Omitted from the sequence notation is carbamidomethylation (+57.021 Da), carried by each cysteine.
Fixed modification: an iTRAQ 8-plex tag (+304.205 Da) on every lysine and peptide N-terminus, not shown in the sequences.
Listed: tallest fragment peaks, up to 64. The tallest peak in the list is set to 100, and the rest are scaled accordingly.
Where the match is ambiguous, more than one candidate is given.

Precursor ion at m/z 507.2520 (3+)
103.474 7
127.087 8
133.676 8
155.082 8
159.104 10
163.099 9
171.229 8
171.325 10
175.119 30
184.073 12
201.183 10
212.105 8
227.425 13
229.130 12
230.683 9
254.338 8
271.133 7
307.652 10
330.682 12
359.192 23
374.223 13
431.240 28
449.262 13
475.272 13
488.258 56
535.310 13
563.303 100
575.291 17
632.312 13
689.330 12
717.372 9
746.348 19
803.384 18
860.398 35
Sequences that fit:
1. SGGGPGGGGGSGGGAAR 99%
Mods: only the fixed ones; Precursor error: -6.6 ppm; Share of listed intensity explained: 68%; Bond coverage: 11 of 16; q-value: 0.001; From protein: Translation initiation factor eIF2B subunit epsilon (EIF2B5, A0A8C2RDS1); Position in protein: 20-36; Residues whose order the peaks leave open: S1-G2, G13-A16
Explained peaks: [(175.119, "y1"), (431.240, "y5"), (488.258, "y6"), (575.291, "y7"), (632.312, "y8"), (689.330, "y9"), (746.348, "y10"), (803.384, "y11"), (860.398, "y12"), (449.262, "b2"), (563.303, "b4"), (717.372, "b6"), (229.130, "y2-NH3"), (307.652, "y8-H2O(2+)"), (127.087, "internal GP-CO"), (155.082, "internal GP"), (212.105, "internal GGP")]

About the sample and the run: Sample: Capra hircus. Sample conditions: strain: Anhui white goat; material: ovary; itraq mix: prepubertal and pubertal ovaries. Peptides were generated by digestion with trypsin. MS used: Q Exactive HF.